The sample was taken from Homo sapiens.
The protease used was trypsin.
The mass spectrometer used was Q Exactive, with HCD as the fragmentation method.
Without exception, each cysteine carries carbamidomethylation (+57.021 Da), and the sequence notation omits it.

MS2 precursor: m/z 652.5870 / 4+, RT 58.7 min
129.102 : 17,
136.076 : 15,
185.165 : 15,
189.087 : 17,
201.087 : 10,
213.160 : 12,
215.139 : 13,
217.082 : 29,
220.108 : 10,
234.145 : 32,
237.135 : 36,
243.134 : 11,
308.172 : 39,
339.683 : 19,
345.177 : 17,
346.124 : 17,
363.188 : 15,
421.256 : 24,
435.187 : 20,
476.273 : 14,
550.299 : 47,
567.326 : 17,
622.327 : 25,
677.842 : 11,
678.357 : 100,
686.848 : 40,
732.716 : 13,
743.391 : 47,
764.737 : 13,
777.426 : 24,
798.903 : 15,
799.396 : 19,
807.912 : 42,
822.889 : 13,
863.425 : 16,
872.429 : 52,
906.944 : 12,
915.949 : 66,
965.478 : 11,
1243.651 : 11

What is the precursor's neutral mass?
2606.319 Da, obtained as 4 × (m/z − 1.00728).

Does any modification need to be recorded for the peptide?
Yes, it has deamidation on Q9 and deamidation on Q14.

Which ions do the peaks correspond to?
y1-18 (129.10), internal-SQ[Deamidated]-28 (189.09), internal-LE-28 (215.14), internal-SQ[Deamidated] (217.08), y2 (234.15), b2 (237.14), internal-LE (243.13), b3 (308.17), b6^2+ (339.68), y3-18 (345.18), internal-SQ[Deamidated]E (346.12), y3 (363.19), b4 (421.26), y4 (476.27), b5 (550.30), y10^2+ (622.33), y11-18^2+ (677.84), b6 (678.36), y11^2+ (686.85), y12^2+ (743.39), b7 (777.43), y13-18^2+ (798.90), y13-17^2+ (799.40), y13^2+ (807.91), y14-18^2+ (863.43), y14^2+ (872.43), y15-18^2+ (906.94), y15^2+ (915.95), y16^2+ (965.48), y10 (1243.65)

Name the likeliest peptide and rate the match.
VHALEQVSQ[Deamidated]ELETQ[Deamidated]LRMHLESK [98%]

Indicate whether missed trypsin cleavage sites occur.
No cut occurred after R16, so the count is 1.

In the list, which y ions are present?
y2, y3, y4, y10, y11, y12, y13, y14, y15 and y16.

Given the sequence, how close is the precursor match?
Using the theoretical m/z of 652.5825, one obtains an error of +6.8 ppm.

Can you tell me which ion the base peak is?
The ion b6 accounts for m/z 678.357: the first 6 residues (VHALEQ), charge 1+.